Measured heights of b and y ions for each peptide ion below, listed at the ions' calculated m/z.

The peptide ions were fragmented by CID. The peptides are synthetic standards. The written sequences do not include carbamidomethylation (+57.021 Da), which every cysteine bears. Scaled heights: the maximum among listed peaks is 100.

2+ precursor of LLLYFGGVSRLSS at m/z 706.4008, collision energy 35
227.175: 9% (b(2)); 306.166: 3% (y(3)); 340.259: 12% (b(3)); 455.243: 1% (y(9)++); 462.267: 16% (y(4)); 503.323: 10% (b(4)); 536.775: 2% (y(10)++); 549.299: 36% (y(5));
553.821: 68% (b(10)++); 593.317: 16% (y(11)++); 610.364: 50% (b(11)++); 648.367: 7% (y(6)); 650.391: 26% (b(5)); 653.880: 100% (b(12)++); 762.410: 56% (y(8)); 764.434: 5% (b(7));
863.503: 23% (b(8)); 909.479: 51% (y(9)); 950.535: 11% (b(9)); 1072.542: 32% (y(10)); 1106.636: 34% (b(10)); 1185.626: 16% (y(11)); 1219.720: 29% (b(11))

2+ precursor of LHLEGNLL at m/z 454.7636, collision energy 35
132.102: 9% (y(1)); 245.186: 12% (y(2)); 251.150: 3% (b(2)); 332.674: 1% (b(6)++); 359.229: 2% (y(3)); 364.234: 5% (b(3)); 389.216: 49% (b(7)++); 398.222: 3% (y(7)++);
416.250: 6% (y(4)); 493.277: 8% (b(4)); 545.293: 4% (y(5)); 550.298: 2% (b(5)); 658.377: 4% (y(6)); 664.341: 24% (b(6)); 777.425: 100% (b(7))

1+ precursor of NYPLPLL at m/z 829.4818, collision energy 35
278.114: 4% (b(2)); 342.239: 39% (y(3)); 375.166: 9% (b(3)); 455.323: 1% (y(4)); 488.250: 13% (b(4)); 552.376: 100% (y(5)); 585.303: 2% (b(5)); 698.387: 18% (b(6));
715.439: 4% (y(6))

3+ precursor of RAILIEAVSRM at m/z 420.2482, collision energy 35
150.058: 12% (y(1)); 171.118: 4% (b(3)++); 197.099: 1% (y(3)++); 246.634: 14% (y(4)++); 282.152: 27% (y(5)++); 284.202: 20% (b(5)++); 306.159: 12% (y(2)); 341.230: 4% (b(3));
346.673: 22% (y(6)++); 348.724: 50% (b(6)++); 384.242: 74% (b(7)++); 393.191: 100% (y(3)); 403.215: 22% (y(7)++); 433.777: 47% (b(8)++); 454.314: 26% (b(4)); 477.293: 26% (b(9)++);
492.260: 55% (y(4)); 516.299: 4% (y(9)++); 551.818: 5% (y(10)++); 555.343: 71% (b(10)++); 563.297: 40% (y(5)); 567.398: 33% (b(5)); 692.340: 14% (y(6)); 696.440: 31% (b(6));
767.477: 19% (b(7))

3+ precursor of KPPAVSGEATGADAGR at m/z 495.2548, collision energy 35
175.119: 1% (y(1)); 209.606: 1% (y(4)++); 226.155: 1% (b(2)); 232.140: 2% (y(2)); 245.124: 1% (y(5)++); 273.635: 1% (y(6)++); 303.178: 4% (y(3)); 319.187: 1% (b(7)++);
324.159: 9% (y(7)++); 359.678: 3% (y(8)++); 383.708: 1% (b(8)++); 394.245: 1% (b(4)); 418.204: 11% (y(4)); 419.227: 12% (b(9)++); 424.199: 1% (y(9)++); 452.710: 1% (y(10)++);
469.751: 21% (b(10)++); 489.242: 100% (y(5)); 533.780: 7% (b(12)++); 546.263: 23% (y(6)); 580.345: 1% (b(6)); 581.278: 1% (y(13)++); 591.293: 5% (b(13)++); 626.812: 2% (b(14)++);
629.805: 1% (y(14)++); 637.367: 1% (b(7)); 647.311: 7% (y(7)); 655.323: 1% (b(15)++); 678.331: 1% (y(15)++); 718.348: 1% (y(8)); 766.409: 3% (b(8)); 837.446: 3% (b(9));
938.494: 2% (b(10))